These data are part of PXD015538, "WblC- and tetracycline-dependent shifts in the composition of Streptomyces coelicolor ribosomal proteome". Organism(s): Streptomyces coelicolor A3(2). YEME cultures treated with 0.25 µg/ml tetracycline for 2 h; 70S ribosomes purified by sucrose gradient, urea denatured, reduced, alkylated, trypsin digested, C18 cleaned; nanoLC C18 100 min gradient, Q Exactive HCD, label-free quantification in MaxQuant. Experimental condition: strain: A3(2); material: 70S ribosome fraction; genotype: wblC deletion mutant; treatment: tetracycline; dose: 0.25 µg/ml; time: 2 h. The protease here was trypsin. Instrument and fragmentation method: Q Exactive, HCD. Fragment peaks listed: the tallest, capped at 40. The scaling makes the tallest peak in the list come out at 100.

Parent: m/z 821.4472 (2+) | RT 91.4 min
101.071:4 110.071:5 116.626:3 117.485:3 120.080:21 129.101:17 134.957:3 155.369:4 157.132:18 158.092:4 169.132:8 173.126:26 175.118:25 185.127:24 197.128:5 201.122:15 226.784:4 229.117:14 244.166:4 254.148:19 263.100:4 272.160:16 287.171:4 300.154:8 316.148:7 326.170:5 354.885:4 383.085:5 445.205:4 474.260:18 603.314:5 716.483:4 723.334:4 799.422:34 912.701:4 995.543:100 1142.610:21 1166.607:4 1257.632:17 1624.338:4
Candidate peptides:
1. LASIDFPVPVEALDR 90%
Calculated mass: 1640.8774 Da
Intensity explained: 84%
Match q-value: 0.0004
Fragment ions:
175.118,y1
474.260,y4
603.314,y5
799.422,y7
995.543,y9
1142.610,y10
1257.632,y11
185.127,b2
272.160,b3
158.092,y1-NH3
254.148,b3-H2O
157.132,a2
244.166,a3
169.132,int PV-CO
173.126,int SI-CO
197.128,int PV
201.122,int SI
229.117,int ID
263.100,int DF
300.154,int VEA
316.148,int SID
326.170,int PVE
120.080,Imm-F